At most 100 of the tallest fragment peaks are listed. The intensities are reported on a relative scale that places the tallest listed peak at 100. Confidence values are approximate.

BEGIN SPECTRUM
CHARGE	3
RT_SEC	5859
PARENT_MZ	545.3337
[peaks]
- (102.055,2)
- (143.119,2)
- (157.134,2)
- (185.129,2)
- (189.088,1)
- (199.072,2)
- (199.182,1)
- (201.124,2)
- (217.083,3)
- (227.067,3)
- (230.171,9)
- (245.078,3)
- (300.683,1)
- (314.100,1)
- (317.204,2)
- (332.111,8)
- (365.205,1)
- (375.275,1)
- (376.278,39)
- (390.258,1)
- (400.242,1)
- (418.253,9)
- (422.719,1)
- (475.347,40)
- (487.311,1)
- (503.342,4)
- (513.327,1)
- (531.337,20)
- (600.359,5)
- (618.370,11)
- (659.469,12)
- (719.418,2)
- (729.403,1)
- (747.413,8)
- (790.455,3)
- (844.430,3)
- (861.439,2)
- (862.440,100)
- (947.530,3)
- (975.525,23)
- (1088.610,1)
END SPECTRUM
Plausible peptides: {"[+229.1629]-STISEDLLAVK[+229.1629]": "secure, 99%"}
Modified residues: a TMT 6/10/11-plex tag on the N-terminus and a TMT 6/10/11-plex tag on K11
Calculated mass: 1632.9704 Da
Precursor error: +5.4 ppm
Bond coverage: 10 of 10
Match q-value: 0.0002
Source protein: Purine operon repressor, PurR (Dhaf_0089, B8FY53)
Residues: 39-49
Species: Desulfitobacterium hafniense
What each peak is:
mz,ion
102.055,imm(E)
157.134,internal LA-CO
185.129,internal LA
189.088,internal SE-CO
199.072,internal SE-H2O
201.124,internal IS
217.083,internal SE
227.067,internal ED-H2O
230.171,tag ion
245.078,internal ED
314.100,internal SED-H2O
317.204,b1
332.111,internal SED
376.278,y1
390.258,a2
400.242,b2-H2O
418.253,b2
475.347,y2
503.342,a3
513.327,b3-H2O
531.337,b3
600.359,b4-H2O
618.370,b4
659.469,y4
719.418,a5
729.403,b5-H2O
747.413,b5
844.430,b6-H2O
862.440,b6
947.530,a7
975.525,b7
1088.610,b8

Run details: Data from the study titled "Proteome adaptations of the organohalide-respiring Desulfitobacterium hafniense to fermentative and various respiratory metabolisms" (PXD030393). The origin of the sample is Desulfitobacterium hafniense DCB-2. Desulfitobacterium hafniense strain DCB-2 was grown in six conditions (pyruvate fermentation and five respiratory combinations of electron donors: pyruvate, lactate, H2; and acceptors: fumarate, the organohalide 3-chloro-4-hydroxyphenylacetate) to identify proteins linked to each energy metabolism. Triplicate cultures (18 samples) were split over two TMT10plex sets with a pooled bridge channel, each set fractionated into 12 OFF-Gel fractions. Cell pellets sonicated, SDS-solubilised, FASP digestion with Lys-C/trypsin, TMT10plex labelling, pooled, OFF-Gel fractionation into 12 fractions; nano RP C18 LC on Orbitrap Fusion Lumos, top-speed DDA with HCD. Experimental condition: strain: DCB-2; material: cells; extract: OFF-Gel peptide fraction; fraction: 02. Enzyme used for proteolysis: trypsin. The fragmentation method was HCD, and the measurements were made on Orbitrap Fusion Lumos.